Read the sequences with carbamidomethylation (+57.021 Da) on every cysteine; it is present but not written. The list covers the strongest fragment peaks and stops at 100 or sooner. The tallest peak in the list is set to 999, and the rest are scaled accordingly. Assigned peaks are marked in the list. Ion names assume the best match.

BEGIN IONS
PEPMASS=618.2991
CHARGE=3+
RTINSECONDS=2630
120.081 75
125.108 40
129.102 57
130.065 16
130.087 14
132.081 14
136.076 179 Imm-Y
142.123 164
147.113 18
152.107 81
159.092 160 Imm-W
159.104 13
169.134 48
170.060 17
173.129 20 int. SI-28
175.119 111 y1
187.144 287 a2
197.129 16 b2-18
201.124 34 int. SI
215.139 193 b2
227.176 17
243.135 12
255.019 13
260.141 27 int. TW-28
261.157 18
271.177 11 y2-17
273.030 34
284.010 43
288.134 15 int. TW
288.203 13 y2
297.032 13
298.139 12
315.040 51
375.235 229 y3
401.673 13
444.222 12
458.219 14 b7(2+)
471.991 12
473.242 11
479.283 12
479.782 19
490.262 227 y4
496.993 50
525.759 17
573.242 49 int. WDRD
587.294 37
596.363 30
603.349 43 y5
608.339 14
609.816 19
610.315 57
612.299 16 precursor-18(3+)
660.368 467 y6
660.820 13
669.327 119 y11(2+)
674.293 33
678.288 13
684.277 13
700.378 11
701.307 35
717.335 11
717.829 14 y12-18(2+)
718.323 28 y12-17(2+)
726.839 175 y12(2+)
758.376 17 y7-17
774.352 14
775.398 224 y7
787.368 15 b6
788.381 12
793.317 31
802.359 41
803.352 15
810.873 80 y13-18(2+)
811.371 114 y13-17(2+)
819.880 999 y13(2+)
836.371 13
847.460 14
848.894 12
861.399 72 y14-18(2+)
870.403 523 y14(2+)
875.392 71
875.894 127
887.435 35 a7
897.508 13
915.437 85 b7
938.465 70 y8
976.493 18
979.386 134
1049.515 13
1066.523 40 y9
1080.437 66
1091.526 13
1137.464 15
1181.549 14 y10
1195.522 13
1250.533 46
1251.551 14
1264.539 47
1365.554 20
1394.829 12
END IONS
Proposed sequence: LTWDRDQYDGLDSIR 99%
Modifications: none; Share of listed intensity explained: 71%; Protein: Neuronal acetylcholine receptor subunit alpha-9 (CHRNA9, Q9UGM1); Measured neutral mass: 1851.875 Da

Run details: The sample material stems from Homo sapiens. Dissociation method: HCD.